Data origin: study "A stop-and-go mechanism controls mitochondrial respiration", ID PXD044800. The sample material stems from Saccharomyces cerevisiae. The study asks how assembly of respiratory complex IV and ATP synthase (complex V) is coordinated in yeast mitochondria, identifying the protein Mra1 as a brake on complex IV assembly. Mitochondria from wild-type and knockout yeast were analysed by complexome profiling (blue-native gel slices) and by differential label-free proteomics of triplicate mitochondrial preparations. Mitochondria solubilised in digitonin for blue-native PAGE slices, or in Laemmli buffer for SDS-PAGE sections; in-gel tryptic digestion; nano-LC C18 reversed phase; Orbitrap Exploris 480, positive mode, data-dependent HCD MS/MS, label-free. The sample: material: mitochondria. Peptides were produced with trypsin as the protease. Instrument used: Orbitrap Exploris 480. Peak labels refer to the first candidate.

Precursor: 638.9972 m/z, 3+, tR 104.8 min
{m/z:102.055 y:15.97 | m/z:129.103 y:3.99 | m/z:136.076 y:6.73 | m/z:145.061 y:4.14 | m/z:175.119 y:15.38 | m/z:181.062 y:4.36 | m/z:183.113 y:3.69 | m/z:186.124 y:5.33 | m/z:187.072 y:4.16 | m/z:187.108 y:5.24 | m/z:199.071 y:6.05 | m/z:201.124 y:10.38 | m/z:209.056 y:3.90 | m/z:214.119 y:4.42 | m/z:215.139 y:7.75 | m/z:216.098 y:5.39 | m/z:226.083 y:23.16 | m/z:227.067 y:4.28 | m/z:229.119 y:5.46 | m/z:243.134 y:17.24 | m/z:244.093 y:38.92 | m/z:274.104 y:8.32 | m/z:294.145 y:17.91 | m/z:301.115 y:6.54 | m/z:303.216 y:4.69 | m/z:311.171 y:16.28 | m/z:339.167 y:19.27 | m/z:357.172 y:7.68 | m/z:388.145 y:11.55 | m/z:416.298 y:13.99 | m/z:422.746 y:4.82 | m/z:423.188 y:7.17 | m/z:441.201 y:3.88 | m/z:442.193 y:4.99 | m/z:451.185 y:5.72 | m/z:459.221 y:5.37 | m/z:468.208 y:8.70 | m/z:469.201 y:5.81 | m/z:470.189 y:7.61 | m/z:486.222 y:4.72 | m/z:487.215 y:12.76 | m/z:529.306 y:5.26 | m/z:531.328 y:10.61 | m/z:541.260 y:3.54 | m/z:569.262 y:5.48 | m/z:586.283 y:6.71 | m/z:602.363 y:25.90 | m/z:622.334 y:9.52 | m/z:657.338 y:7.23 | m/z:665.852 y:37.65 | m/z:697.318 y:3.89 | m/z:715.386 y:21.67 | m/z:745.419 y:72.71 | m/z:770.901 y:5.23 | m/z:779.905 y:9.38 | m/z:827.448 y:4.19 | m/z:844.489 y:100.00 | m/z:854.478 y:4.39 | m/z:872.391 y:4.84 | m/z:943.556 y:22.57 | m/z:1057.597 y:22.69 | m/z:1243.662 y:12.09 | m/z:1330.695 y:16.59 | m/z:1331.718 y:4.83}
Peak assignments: y1 +R = 175.119, y2 +K = 303.216, y3 +L = 416.298, y4 +D = 531.328, y5 +A = 602.363, y6 +E[Methyl] = 745.419, y7 +V = 844.489, y7++ = 422.746, y8 +V = 943.556, y9 +N = 1057.597, y9++ = 529.306, y11 +GE = 1243.662, y11++ = 622.334, y12 +S = 1330.695, y12++ = 665.852, y13++ +V = 715.386, y14++ +E = 779.905, b2 +EN = 244.093, b3 +L = 357.172, b4 +E = 486.222, y12-NH3++ = 657.338, y14-H2O++ = 770.901, b2-H2O = 226.083, b2-NH3 = 227.067, b3-H2O = 339.167, b4-H2O = 468.208, a1 = 102.055, a2 = 216.098, internal-SG = 145.061, internal-NV-CO = 186.124, internal-GE = 187.072, internal-VS = 187.108, internal-EV-CO = 201.124, internal-NV = 214.119, internal-LE-CO = 215.139, internal-EV = 229.119, internal-LE = 243.134, internal-SGE = 274.104, internal-GEN = 301.115, internal-SGEN = 388.145
Peptide: ENLEVSGENVVE[Methyl]ADLKR (0.90)
Mods: methylation on E12
Chemical formula: C80H135N23O31
Monoisotopic mass: 1913.9694 Da
Mass error: +0.2 ppm
Explained intensity: 81%
Cleavages seen: 14 of 16
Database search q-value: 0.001
Organism: Saccharomyces cerevisiae